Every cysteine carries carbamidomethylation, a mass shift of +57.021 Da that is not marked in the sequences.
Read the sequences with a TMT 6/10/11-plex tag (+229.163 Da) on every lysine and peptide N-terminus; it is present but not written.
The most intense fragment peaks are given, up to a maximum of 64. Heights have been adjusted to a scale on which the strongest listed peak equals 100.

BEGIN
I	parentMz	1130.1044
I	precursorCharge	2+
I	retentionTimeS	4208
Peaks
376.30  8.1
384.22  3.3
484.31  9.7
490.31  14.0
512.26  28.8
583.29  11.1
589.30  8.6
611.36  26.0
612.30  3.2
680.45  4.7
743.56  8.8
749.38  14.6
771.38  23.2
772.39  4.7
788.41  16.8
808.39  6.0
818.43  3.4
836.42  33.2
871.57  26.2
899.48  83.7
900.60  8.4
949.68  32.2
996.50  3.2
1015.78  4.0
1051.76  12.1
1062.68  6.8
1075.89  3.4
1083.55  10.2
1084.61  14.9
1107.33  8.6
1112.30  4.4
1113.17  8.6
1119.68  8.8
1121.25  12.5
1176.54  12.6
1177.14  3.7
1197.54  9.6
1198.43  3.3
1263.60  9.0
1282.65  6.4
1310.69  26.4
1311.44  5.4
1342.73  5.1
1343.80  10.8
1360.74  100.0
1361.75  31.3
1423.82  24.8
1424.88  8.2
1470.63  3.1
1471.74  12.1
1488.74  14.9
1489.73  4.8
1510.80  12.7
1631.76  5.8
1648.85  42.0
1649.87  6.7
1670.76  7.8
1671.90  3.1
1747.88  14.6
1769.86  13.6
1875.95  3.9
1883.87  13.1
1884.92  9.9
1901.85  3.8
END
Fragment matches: 376.30 [y1], 384.22 [b2], 484.31 [a3], 490.31 [y2], 512.26 [b3], 583.29 [a4], 589.30 [y3], 611.36 [b4], 612.30 [b4 iso1], 749.38 [y4], 771.38 [b5], 772.39 [b5 iso1], 818.43 [y5-H2O], 836.42 [y5], 871.57 [a6], 899.48 [b6], 900.60 [b6 iso1], 949.68 [y6], 996.50 [b7], 1062.68 [y7], 1083.55 [b8], 1119.68 [y8], 1121.25 [parent-H2O++], 1176.54 [y9], 1197.54 [b10], 1198.43 [b10 iso1], 1263.60 [y10], 1282.65 [a11], 1310.69 [b11], 1342.73 [y11-H2O], 1343.80 [y11-NH3], 1360.74 [y11], 1361.75 [y11 iso1], 1423.82 [b12], 1424.88 [b12 iso1], 1471.74 [y12-NH3], 1488.74 [y12], 1489.73 [y12 iso1], 1510.80 [b13], 1631.76 [y13-NH3], 1648.85 [y13], 1649.87 [y13 iso1], 1670.76 [b14], 1671.90 [b14 iso1], 1747.88 [y14], 1769.86 [b15], 1875.95 [y15], 1883.87 [b16], 1884.92 [b16 iso1]
Putative peptide: PGQVCQPSGGILSCVNK
Conf.: 0.99
Lower-ranked matches: none found
Formula: C90[13C]8H165N25[15N]2O29S2 | Error: +1.1 ppm | Explained intensity: 88% | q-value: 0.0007 | From protein: IgGFc-binding protein (FCGBP, Q9Y6R7) | Observed mass: 2258.194 Da

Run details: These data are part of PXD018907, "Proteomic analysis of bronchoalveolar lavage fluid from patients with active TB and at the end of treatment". Species: Homo sapiens. Recorded for this sample: material: bronchoalveolar lavage fluid supernatant; mixed groups: active TB pretreatment and end of treatment in one TMT set; extract: albumin and IgG depleted, C18 StageTip fractionated peptides; fraction: fraction 6. The protease used was trypsin. These are CID spectra acquired on Orbitrap Fusion Lumos. The fragment scans are low resolution (about ±0.5 m/z).